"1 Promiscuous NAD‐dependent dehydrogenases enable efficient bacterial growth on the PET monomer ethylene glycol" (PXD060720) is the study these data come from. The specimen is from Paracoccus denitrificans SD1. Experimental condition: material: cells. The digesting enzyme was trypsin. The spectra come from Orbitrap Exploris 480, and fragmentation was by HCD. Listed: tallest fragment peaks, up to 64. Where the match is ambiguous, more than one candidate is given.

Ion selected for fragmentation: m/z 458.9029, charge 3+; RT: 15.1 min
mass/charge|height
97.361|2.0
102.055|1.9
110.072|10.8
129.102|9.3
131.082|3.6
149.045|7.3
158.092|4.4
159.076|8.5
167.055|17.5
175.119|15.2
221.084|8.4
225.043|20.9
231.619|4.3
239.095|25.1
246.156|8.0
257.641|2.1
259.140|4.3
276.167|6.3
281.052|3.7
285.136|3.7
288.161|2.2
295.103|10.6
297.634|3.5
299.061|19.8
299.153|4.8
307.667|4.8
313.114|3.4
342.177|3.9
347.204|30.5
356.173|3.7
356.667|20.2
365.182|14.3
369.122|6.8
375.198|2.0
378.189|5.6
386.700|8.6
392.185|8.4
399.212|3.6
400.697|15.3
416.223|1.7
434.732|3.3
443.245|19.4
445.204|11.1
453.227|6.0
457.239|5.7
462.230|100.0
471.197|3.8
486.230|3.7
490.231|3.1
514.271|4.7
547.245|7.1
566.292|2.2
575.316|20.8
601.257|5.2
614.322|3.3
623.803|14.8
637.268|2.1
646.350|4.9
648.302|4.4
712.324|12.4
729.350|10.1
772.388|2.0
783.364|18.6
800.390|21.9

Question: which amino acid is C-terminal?
Arginine, i.e. R.

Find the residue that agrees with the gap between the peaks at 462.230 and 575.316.
Spacing 113.086 -> leucine or isoleucine (L/I), residue mass 113.084.

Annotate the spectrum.
175.12 → y1 +R
276.17 → y2 +T
347.20 → y3 +A
462.23 → y4 +N[Deamidated]
231.62 → y4++
575.32 → y5 +L
288.16 → y5++
646.35 → y6 +A
566.29 → y10++
623.80 → y11++ +D
614.32 → b5
307.67 → b5++
729.35 → b6 +D
365.18 → b6++
800.39 → b7 +A
400.70 → b7++
457.24 → b8++ +L
158.09 → y1-NH3
259.14 → y2-NH3
445.20 → y4-NH3
299.15 → b5-NH3++
712.32 → b6-NH3
356.17 → b6-H2O++
356.67 → b6-NH3++
783.36 → b7-NH3
392.19 → b7-NH3++
453.23 → precursor-NH3+++
486.23 → internal-DRVD

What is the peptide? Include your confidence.
KDRVDDALN[Deamidated]ATR (98%)